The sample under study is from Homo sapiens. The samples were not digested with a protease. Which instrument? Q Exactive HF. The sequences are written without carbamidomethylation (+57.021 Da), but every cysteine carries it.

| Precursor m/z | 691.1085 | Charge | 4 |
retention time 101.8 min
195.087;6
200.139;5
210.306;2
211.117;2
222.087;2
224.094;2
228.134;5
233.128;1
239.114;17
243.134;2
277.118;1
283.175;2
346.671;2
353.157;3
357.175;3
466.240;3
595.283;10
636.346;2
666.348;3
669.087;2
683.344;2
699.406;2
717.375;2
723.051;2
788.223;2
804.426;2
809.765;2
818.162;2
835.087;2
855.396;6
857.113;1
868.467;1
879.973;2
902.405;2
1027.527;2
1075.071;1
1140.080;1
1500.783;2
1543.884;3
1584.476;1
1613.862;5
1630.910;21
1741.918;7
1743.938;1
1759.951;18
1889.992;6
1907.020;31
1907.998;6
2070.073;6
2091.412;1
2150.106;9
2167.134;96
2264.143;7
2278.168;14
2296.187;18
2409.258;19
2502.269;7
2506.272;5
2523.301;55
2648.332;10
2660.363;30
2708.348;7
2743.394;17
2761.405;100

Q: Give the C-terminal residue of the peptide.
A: L/I = leucine or isoleucine.

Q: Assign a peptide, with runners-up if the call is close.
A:
* THNLEPYFESFINNLRRRVDQL (secure)

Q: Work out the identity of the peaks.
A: {"y12": 1543.884, "y13": 1630.910, "y14": 1759.951, "y15": 1907.020, "y15^3": 636.346, "y16": 2070.073, "y17": 2167.134, "y17^3": 723.051, "y18": 2296.187, "y19": 2409.258, "y20": 2523.301, "y21": 2660.363, "b2": 239.114, "b3": 353.157, "b4": 466.240, "b5": 595.283, "b6^2": 346.671, "b7": 855.396, "b20": 2502.269, "y2-NH3": 243.134, "y3-H2O": 357.175, "y15-NH3": 1889.992, "y17-NH3": 2150.106, "y17-H2O^2": 1075.071, "y18-H2O": 2278.168, "y18-NH3^2": 1140.080, "y20-NH3": 2506.272, "a2": 211.117, "precursor": 2761.405, "int. NL-CO": 200.139, "int. NL": 228.134, "int. FE": 277.118}

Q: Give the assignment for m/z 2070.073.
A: What appears at m/z 2070.073 is y16, namely the last 16 residues (YFESFINNLRRRVDQL), charge 1+.

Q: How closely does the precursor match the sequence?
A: We calculate m/z 691.1097, so the error is -1.7 ppm.